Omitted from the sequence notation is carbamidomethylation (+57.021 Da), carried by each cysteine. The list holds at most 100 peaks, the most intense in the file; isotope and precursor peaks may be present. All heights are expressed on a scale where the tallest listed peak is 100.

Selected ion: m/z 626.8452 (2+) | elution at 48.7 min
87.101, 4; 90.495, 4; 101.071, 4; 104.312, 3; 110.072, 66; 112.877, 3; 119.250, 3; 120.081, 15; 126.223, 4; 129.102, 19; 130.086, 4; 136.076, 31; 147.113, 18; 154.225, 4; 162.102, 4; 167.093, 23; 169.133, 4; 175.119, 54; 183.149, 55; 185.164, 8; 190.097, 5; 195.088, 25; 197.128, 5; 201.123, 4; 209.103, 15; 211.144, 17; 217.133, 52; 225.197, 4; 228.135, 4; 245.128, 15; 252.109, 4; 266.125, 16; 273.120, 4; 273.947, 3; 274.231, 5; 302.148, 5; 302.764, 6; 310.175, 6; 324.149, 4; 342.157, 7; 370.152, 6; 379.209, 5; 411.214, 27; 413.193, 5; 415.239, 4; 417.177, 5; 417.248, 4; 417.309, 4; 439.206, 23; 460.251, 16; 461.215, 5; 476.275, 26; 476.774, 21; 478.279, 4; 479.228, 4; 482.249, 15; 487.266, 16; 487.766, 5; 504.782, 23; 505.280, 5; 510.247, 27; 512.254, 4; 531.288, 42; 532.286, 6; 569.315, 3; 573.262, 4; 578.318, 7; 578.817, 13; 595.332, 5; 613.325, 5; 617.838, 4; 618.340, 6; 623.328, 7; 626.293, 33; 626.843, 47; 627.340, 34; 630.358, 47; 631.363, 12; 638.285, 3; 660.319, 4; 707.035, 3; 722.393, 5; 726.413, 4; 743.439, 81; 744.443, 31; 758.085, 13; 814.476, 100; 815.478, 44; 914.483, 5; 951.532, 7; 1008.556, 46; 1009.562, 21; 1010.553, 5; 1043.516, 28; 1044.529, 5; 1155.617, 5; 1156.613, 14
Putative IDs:
1. PFGHALVAGIDR (99%)
Modifications: none | Elemental formula: C57H89N17O15 | Monoisotopic mass: 1251.6724 Da | Intensity explained: 71% | Bond coverage: 9 of 11 | Protein's organism: Drosophila melanogaster | Neutral mass: 1251.676 Da | Residues the ladder does not order: G9-D11
Ion assignments:
175.119,y(1)
460.251,y(4)
531.288,y(5)
630.358,y(6)
743.439,y(7)
814.476,y(8)
951.532,y(9)
476.275,y(9)^2+
1008.556,y(10)
504.782,y(10)^2+
1155.617,y(11)
578.318,y(11)^2+
245.128,b(2)
302.148,b(3)
439.206,b(4)
510.247,b(5)
623.328,b(6)
722.393,b(7)
273.120,y(2)-NH3
613.325,y(6)-NH3
726.413,y(7)-NH3
569.315,y(11)-H2O^2+
217.133,a(2)
411.214,a(4)
482.249,a(5)
595.332,a(6)
617.838,prec-H2O^2+
626.843,prec^2+
167.093,internal-GH-CO
195.088,internal-GH
209.103,internal-HA
228.135,internal-VAG
266.125,internal-GHA
342.157,internal-FGH
379.209,internal-GHAL
413.193,internal-FGHA
110.072,imm(H)
120.081,imm(F)
476.774,y(9)^2+ M+1
505.280,y(10)^2+ M+1
618.340,prec-H2O^2+ M+1
627.340,prec^2+ M+1
631.363,y(6) M+1
744.443,y(7) M+1
815.478,y(8) M+1
1009.562,y(10) M+1

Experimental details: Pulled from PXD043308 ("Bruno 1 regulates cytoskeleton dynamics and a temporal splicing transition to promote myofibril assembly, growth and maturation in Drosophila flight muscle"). Organism(s): Drosophila melanogaster. Recorded for this sample: material: flight muscle. Digestion enzyme: trypsin. Mass spectrometer Q Exactive HF, fragmentation HCD.